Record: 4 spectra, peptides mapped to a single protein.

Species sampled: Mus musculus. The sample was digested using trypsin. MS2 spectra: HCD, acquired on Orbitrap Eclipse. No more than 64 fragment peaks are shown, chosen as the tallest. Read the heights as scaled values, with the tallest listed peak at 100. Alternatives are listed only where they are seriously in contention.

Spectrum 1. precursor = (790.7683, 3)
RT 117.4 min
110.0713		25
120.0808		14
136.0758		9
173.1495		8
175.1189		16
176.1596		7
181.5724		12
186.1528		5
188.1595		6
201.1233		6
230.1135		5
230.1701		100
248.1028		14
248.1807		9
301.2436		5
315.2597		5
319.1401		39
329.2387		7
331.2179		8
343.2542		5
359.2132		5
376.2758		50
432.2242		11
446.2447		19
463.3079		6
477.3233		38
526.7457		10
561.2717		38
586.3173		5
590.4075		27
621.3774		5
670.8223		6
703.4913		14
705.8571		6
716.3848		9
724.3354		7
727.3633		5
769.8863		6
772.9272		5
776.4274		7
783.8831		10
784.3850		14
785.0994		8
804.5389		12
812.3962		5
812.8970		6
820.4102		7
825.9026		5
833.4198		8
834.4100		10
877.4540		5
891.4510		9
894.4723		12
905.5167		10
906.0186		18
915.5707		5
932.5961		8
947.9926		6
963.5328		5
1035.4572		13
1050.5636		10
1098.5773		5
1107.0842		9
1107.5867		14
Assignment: [+229.1629]-TDDYGRDLSSVQTLLTK[+229.1629], 0.99
Peak identities:
m/z 136.08: immonium Y
m/z 230.17: intact tag
m/z 331.22: b1
m/z 376.28: y1
m/z 446.24: b2
m/z 477.32: y2
m/z 526.75: b7 2+
m/z 561.27: b3
m/z 590.41: y3
m/z 703.49: y4
m/z 724.34: b4
m/z 783.88: b12 2+
m/z 784.39: b12 2+ isotope
m/z 785.10: p-NH3 3+
m/z 804.54: y5
m/z 834.41: b13 2+
m/z 905.52: y14 2+
m/z 906.02: y14 2+ isotope
m/z 915.57: y6-NH3
m/z 932.60: y6
m/z 1035.46: b7-NH3

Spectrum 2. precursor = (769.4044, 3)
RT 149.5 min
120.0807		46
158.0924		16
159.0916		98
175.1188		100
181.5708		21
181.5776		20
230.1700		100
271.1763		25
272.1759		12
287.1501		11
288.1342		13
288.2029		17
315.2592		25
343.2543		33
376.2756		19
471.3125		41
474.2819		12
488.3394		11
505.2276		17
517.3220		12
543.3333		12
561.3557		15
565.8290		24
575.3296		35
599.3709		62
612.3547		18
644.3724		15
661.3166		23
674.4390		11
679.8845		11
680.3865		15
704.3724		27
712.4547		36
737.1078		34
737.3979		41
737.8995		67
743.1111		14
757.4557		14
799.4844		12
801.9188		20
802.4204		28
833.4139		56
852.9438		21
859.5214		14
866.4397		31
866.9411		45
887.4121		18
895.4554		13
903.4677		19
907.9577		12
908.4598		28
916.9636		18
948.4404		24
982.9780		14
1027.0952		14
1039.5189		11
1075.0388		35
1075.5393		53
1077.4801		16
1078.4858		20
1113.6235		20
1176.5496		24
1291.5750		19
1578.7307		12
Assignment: [+229.1629]-LQQLFRDVEDEETWIR, 0.99
Peak identities:
m/z 120.08: immonium F
m/z 158.09: y1-NH3
m/z 159.09: immonium W
m/z 175.12: y1
m/z 230.17: intact tag
m/z 271.18: y2-NH3
m/z 288.13: int. TW
m/z 288.20: y2
m/z 315.26: a1
m/z 343.25: b1
m/z 471.31: b2
m/z 474.28: y3
m/z 565.83: b7 2+
m/z 575.33: y4
m/z 599.37: b3
m/z 679.88: b9 2+
m/z 680.39: b9 2+ isotope
m/z 704.37: y5
m/z 712.45: b4
m/z 737.40: b10 2+
m/z 737.90: b10 2+ isotope
m/z 801.92: b11 2+
m/z 802.42: b11 2+ isotope
m/z 833.41: y6
m/z 859.52: b5
m/z 866.44: b12 2+
m/z 866.94: b12 2+ isotope
m/z 907.96: b13-H2O 2+
m/z 916.96: b13 2+
m/z 948.44: y7
m/z 1077.48: y8
m/z 1078.49: y8 isotope
m/z 1113.62: b7-NH3
m/z 1176.55: y9
m/z 1291.58: y10

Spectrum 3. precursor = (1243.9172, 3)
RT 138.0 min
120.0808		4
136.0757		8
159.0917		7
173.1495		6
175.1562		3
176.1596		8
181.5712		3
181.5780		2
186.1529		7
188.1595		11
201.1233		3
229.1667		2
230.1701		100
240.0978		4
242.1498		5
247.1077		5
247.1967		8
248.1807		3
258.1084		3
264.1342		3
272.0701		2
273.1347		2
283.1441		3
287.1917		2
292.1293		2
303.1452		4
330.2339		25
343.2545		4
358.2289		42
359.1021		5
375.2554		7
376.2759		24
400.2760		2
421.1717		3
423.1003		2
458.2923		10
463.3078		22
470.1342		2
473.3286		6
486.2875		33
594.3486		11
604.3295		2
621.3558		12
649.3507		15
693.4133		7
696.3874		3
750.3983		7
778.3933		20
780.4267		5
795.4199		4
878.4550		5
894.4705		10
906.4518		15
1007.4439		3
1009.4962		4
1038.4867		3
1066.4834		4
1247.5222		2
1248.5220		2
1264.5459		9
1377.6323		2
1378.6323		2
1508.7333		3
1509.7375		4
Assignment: [+229.1629]-QQYEQC[+57.0215]M[+15.9949]DLQLFYRDTEQVDNWMSK[+229.1629], 0.99
Peak identities:
m/z 120.08: immonium F
m/z 136.08: immonium Y
m/z 159.09: immonium W
m/z 230.17: intact tag
m/z 240.10: int. EQ-H2O
m/z 242.15: int. LQ
m/z 258.11: int. EQ
m/z 264.13: int. QY-CO
m/z 292.13: int. QY
m/z 330.23: a1
m/z 358.23: b1
m/z 376.28: y1
m/z 421.17: int. QYE
m/z 423.10: int. C[+57.0215]M[+15.9949]D
m/z 458.29: a2
m/z 463.31: y2
m/z 486.29: b2
m/z 594.35: y3
m/z 621.36: a3
m/z 649.35: b3
m/z 750.40: a4
m/z 778.39: b4
m/z 780.43: y4
m/z 878.46: a5
m/z 894.47: y5
m/z 906.45: b5
m/z 1009.50: y6
m/z 1038.49: a6
m/z 1066.48: b6
m/z 1264.55: b8-CH4SO
m/z 1377.63: b9-CH4SO
m/z 1378.63: b9-CH4SO isotope

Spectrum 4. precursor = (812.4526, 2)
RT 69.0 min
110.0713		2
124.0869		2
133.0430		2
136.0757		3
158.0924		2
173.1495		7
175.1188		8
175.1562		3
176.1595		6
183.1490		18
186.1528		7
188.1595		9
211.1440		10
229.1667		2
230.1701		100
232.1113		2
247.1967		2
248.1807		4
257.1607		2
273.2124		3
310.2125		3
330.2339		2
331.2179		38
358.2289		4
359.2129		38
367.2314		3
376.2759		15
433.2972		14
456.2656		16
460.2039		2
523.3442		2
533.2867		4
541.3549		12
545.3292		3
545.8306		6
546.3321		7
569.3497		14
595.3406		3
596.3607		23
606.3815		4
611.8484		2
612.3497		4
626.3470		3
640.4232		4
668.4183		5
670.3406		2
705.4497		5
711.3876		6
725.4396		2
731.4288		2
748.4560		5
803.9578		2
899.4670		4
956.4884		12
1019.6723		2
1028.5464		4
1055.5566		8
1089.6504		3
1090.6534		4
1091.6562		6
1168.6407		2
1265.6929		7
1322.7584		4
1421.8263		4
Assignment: [+229.1629]-EPIVGSTDYGK[+229.1629], 0.99
Peak identities:
m/z 136.08: immonium Y
m/z 183.15: int. PI-CO
m/z 211.14: int. PI
m/z 230.17: intact tag
m/z 310.21: int. PIV
m/z 331.22: a1
m/z 359.21: b1
m/z 367.23: int. PIVG
m/z 376.28: y1
m/z 433.30: y2
m/z 456.27: b2
m/z 541.35: a3
m/z 569.35: b3
m/z 596.36: y3
m/z 640.42: a4
m/z 668.42: b4
m/z 711.39: y4
m/z 725.44: b5
m/z 899.47: y6
m/z 956.49: y7
m/z 1028.55: b8
m/z 1055.56: y8
m/z 1168.64: y9
m/z 1265.69: y10

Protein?
Spectrin alpha chain, non-erythrocytic 1 (Sptan1, P16546).